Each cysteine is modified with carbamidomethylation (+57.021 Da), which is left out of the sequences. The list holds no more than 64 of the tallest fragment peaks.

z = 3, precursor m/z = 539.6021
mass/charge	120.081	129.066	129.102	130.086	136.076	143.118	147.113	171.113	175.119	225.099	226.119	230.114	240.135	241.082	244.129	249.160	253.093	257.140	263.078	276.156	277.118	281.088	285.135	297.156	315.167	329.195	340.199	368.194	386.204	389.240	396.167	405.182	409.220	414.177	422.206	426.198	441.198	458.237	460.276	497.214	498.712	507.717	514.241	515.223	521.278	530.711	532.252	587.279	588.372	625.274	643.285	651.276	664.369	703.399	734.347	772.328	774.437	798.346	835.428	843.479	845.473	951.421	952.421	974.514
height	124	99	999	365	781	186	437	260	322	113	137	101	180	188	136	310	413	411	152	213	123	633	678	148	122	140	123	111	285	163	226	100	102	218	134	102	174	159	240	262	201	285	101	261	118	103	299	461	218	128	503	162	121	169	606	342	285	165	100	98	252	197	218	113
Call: HFETQEAADKAIEK (confidence 99%)
Modified residues: none
Formula: C70H109N19O25
Calculated monoisotopic mass: 1615.7842 Da
Bonds covered: 12 of 13
Taxon: Homo sapiens
Neutral mass: 1615.784 Da
Order not fixed by the main ion series: H1-F2
What each peak is:
y1: 147.113
y2: 276.156
y3: 389.240
y4: 460.276
y5: 588.372
y6: 703.399
y7: 774.437
y8: 845.473
y9: 974.514
b2: 285.135
b3: 414.177
b4: 515.223
b5: 643.285
b6: 772.328
y1-H2O: 129.102
y1-NH3: 130.086
b3-H2O: 396.167
b4-H2O: 497.214
b5-H2O: 625.274
a2: 257.140
internal-ADK: 315.167
internal-AADK: 386.204
immonium F: 120.081

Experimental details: Organism(s): Homo sapiens. Note that fragmentation was by HCD.